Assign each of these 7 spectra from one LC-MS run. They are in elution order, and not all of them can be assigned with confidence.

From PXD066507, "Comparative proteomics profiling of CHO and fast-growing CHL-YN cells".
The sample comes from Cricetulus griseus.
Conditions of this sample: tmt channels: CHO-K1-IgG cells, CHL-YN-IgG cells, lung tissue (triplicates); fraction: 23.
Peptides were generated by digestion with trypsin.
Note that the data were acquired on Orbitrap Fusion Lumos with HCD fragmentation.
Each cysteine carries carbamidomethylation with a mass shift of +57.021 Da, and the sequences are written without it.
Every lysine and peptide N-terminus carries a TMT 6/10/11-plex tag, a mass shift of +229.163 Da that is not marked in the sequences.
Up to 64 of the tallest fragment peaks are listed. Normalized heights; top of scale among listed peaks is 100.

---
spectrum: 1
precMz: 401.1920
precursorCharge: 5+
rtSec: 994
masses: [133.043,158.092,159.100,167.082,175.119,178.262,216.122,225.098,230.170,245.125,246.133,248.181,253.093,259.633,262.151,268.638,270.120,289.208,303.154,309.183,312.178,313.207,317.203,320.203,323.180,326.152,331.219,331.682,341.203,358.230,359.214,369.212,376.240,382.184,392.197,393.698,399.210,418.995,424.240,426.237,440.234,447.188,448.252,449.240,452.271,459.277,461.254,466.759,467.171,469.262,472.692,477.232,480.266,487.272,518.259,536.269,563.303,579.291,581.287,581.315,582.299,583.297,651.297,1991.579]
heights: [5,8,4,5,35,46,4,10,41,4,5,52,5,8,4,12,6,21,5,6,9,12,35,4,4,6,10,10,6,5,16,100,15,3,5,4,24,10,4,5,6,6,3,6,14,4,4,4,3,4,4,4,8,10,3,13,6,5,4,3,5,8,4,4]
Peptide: none found

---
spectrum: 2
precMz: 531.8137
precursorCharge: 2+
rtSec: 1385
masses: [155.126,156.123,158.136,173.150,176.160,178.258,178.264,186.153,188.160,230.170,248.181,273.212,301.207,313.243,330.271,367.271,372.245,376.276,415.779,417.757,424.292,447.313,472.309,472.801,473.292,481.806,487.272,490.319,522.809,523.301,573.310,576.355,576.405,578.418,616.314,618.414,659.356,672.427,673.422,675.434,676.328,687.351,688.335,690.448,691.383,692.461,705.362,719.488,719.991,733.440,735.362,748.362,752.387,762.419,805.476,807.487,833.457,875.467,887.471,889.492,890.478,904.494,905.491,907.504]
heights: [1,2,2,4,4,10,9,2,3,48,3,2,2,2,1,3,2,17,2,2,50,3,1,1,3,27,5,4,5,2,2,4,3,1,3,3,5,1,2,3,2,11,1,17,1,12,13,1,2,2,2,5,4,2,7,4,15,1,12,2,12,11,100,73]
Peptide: unassigned

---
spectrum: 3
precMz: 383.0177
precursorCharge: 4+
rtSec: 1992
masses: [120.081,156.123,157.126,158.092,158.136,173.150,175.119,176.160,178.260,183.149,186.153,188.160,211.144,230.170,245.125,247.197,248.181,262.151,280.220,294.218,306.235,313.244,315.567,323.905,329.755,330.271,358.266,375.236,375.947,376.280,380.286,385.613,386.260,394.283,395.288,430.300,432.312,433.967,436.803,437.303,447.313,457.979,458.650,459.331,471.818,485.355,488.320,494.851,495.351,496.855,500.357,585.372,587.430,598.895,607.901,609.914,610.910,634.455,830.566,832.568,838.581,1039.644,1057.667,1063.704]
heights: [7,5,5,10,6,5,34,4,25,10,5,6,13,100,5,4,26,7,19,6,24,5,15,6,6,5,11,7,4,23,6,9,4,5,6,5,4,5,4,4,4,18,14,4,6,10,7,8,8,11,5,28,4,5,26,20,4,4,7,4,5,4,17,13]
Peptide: KKPLISR (probable)
Formula: C62[13C]12H132N15[15N]3O15; Taxon: Cricetulus griseus; Residues whose order the peaks leave open: none
Identified fragments: 175.119 = y1, 262.151 = y2, 375.236 = y3, 488.320 = y4, 585.372 = y5, 471.818 = y6++, 587.430 = b1, 294.218 = b1++, 315.567 = b2+++, 385.613 = b4+++, 634.455 = b5++, 158.092 = y1-NH3, 245.125 = y2-NH3, 230.170 = cleaved tag

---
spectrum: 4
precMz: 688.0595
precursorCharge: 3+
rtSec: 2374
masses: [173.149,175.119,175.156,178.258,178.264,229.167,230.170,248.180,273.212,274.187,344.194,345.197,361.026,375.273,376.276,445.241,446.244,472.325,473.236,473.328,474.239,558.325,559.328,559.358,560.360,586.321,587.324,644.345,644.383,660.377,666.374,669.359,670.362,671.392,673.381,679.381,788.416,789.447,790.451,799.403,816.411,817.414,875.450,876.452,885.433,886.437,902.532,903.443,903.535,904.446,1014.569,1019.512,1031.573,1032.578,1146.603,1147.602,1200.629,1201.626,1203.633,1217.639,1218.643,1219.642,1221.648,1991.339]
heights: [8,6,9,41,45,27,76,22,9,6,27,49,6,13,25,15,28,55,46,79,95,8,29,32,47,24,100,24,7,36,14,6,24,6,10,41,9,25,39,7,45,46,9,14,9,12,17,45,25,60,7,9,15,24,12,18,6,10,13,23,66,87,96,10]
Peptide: not identified
Part of the spectrum fits: DELTESPK/2 at m/z 688.89, with 376.276 = y1, 473.328 = y2, 474.239 = b2, 560.360 = y3, 587.324 = b3, 790.451 = y5, 817.414 = b5, 903.535 = y6, 904.446 = b6, 1032.578 = y7

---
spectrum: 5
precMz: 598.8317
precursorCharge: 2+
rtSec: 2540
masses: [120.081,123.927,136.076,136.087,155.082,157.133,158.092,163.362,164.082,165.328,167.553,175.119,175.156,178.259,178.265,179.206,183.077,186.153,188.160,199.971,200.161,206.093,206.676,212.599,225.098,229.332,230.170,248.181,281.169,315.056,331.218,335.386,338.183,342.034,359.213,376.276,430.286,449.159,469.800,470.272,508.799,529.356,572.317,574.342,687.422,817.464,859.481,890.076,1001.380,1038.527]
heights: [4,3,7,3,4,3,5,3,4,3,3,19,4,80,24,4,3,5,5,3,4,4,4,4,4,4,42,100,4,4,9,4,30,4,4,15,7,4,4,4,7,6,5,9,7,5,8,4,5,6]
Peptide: none found

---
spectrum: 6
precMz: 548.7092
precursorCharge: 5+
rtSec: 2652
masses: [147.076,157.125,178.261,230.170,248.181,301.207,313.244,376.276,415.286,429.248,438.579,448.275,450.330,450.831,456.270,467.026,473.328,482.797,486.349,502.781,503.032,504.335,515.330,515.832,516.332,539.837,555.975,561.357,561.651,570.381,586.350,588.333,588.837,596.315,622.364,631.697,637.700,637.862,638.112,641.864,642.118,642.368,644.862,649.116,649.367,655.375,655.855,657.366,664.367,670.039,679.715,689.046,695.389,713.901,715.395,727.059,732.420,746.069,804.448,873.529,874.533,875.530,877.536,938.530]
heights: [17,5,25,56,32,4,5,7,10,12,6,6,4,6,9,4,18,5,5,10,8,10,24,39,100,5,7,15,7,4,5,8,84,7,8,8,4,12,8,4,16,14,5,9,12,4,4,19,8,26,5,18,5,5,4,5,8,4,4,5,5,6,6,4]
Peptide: unknown

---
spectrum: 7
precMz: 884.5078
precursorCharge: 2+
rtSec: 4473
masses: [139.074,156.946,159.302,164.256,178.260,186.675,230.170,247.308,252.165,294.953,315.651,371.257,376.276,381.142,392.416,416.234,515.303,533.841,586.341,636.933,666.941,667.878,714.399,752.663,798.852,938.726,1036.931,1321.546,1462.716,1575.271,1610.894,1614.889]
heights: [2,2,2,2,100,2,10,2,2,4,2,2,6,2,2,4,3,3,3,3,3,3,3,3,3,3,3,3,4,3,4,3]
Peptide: GEVAQSFLSMIK (favoured)
Identified fragments: 376.276 = y1, 416.234 = b2, 515.303 = b3, 586.341 = b4, 714.399 = b5, 230.170 = cleaved tag